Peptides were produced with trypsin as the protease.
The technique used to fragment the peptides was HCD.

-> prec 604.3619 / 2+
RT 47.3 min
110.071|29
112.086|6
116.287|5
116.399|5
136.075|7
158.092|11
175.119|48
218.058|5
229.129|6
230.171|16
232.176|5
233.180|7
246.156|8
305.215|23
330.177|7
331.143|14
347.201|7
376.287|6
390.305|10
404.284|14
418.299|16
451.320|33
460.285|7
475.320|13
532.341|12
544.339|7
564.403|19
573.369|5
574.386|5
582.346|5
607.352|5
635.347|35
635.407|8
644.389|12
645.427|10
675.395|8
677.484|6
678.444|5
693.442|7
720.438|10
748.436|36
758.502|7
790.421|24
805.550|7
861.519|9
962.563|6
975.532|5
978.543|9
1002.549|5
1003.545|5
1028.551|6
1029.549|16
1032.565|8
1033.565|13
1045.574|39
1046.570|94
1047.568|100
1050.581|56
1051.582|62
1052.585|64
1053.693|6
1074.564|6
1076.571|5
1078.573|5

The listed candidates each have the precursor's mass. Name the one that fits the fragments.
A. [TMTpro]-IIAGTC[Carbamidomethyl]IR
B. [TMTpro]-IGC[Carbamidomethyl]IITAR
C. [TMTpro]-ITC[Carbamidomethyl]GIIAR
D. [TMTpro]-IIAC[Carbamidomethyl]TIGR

The answer is B.

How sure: 0.99
Labelled peaks: 175.119 y1 | 246.156 y2 | 347.201 y3 | 460.285 y4 | 573.369 y5 | 790.421 y7 | 418.299 b1 | 475.320 b2 | 635.347 b3 | 748.436 b4 | 861.519 b5 | 962.563 b6 | 158.092 y1-NH3 | 229.129 y2-NH3 | 330.177 y3-NH3 | 390.305 a1 | 607.352 a3 | 720.438 a4 | 331.143 int GC[Carbamidomethyl]I | 112.086 imm(R-NH3) | 305.215 tag ion